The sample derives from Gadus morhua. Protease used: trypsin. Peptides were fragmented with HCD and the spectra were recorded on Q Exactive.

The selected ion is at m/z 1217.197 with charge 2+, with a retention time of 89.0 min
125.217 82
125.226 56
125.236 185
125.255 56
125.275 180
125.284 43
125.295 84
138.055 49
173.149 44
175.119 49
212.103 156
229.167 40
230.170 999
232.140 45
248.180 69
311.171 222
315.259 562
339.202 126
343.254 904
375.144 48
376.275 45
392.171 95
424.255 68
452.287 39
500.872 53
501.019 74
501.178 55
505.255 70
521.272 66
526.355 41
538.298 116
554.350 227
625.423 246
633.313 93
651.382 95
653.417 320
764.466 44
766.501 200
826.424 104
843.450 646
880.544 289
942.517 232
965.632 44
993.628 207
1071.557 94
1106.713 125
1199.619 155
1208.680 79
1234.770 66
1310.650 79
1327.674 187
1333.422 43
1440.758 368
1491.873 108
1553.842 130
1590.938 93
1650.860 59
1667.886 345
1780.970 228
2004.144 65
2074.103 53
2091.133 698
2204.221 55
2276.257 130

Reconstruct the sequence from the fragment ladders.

A neutral mass of 2432.379 Da follows from the precursor at m/z 1217.197 with charge 2+.

y ions, from the C-terminus, starting at water plus a proton (19.018):
y1 175.119: +156.101 = R
y2 232.140: +57.021 = G
y3 392.171: +160.031 = C(+57.02)
y4 505.255: +113.084 = L/I
y5 633.313: +128.058 = Q
y7 843.450: +210.137 = possibly L/I + P (order not shown)
y8 942.517: +99.067 = V
y9 1071.557: +129.040 = E
y10 1199.619: +128.062 = Q
y11 1327.674: +128.055 = Q
y12 1440.758: +113.084 = L/I
y13 1553.842: +113.084 = L/I
y14 1667.886: +114.044 = N
y15 1780.970: +113.084 = L/I
y? 2091.133: +310.163 = a gap of unknown composition
Spacing between the final y ion and MH+: 342.25 = L/I with the terminal +229.16

For the b series, read from the N-terminus and start from a proton (1.007):
b1 343.254: +342.247 = L/I with the terminal +229.16
b3 554.350: +211.096 = possibly N + P (order not shown)
b4 653.417: +99.067 = V
b5 766.501: +113.084 = L/I
b6 880.544: +114.043 = N
b7 993.628: +113.084 = L/I
b8 1106.713: +113.085 = L/I
b9 1234.770: +128.057 = Q
b11 1491.873: +257.103 = possibly A + W, or C(+57.02) + P, or E + Q (order not shown)
b12 1590.938: +99.065 = V

Result: (tmt)-L[211.096 Da]VLNLLQQEV[210.137 Da]QLC(cam)GR, incomplete where a mass is shown. L stands for leucine or isoleucine, which have the same mass.

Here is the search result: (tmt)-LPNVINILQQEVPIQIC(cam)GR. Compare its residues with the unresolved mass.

211.096: PN, 211.096 by calculation
210.137: PI, 210.137 by calculation
Total: 2432.378 Da calculated, 2432.379 Da from the precursor.

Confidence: 0.99
Explained peaks:
| m/z | ion |
|---|---|
| 175.119 | y1 |
| 212.103 | int(PN) |
| 230.170 | intact tag |
| 232.140 | y2 |
| 311.171 | int(PNV) |
| 315.259 | a1 |
| 339.202 | int(PIQ) |
| 343.254 | b1 |
| 375.144 | y3-NH3 |
| 392.171 | y3 |
| 424.255 | int(PNVI) |
| 452.287 | int(PIQI) |
| 505.255 | y4 |
| 526.355 | a3 |
| 538.298 | int(PNVIN) |
| 554.350 | b3 |
| 625.423 | a4 |
| 633.313 | y5 |
| 651.382 | int(PNVINI) |
| 653.417 | b4 |
| 766.501 | b5 |
| 826.424 | y7-NH3 |
| 843.450 | y7 |
| 880.544 | b6 |
| 942.517 | y8 |
| 965.632 | a7 |
| 993.628 | b7 |
| 1071.557 | y9 |
| 1106.713 | b8 |
| 1199.619 | y10 |
| 1208.680 | precursor-NH3(2+) |
| 1234.770 | b9 |
| 1310.650 | y11-NH3 |
| 1327.674 | y11 |
| 1440.758 | y12 |
| 1491.873 | b11 |
| 1553.842 | y13 |
| 1590.938 | b12 |
| 1650.860 | y14-NH3 |
| 1667.886 | y14 |
| 1780.970 | y15 |
| 2074.103 | y18-NH3 |
| 2091.133 | y18 |